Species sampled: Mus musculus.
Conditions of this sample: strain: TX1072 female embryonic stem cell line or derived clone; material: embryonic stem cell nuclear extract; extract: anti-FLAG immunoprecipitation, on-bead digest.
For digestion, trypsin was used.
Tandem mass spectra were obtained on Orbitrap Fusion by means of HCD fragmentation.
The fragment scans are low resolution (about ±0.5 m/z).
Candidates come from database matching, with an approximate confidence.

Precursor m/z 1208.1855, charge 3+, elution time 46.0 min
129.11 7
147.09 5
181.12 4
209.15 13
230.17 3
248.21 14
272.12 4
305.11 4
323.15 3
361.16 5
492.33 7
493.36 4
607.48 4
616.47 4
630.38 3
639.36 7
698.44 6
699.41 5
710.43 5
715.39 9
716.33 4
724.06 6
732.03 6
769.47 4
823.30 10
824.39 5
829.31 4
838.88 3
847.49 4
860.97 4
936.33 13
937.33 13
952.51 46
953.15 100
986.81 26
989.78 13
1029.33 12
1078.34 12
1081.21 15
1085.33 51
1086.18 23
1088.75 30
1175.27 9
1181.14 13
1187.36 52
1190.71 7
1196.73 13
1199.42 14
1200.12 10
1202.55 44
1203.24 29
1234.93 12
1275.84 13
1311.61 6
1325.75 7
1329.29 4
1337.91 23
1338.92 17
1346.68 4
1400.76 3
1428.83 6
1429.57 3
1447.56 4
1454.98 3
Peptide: HANM(ox)NMNEDGESTPSSPSEEHTATDNIAFMITK [0.55]; alternatively HANMNM(ox)NEDGESTPSSPSEEHTATDNIAFMITK [0.45]
Precursor neutral mass: 3621.535 Da
Explained peaks (first sequence): 129.11 -> y1-H2O, 147.09 -> y1, 209.15 -> b2, 230.17 -> y2-H2O, 248.21 -> y2, 305.11 -> b3-H2O, 323.15 -> b3, 361.16 -> y3, 492.33 -> y4, 639.36 -> y5, 710.43 -> y6, 715.39 -> b6, 716.33 -> b6 M+1, 732.03 -> y13²⁺, 823.30 -> y7, 824.39 -> y7 M+1, 829.31 -> b7, 860.97 -> y15²⁺, 937.33 -> y8, 953.15 -> y17²⁺, 1081.21 -> b20²⁺, 1088.75 -> y20²⁺, 1200.12 -> b22²⁺, 1202.55 -> parent-H2O³⁺, 1275.84 -> y24²⁺, 1325.75 -> y12, 1346.68 -> b12, 1400.76 -> b26²⁺, 1429.57 -> b13-H2O, 1447.56 -> b13, 1454.98 -> y27²⁺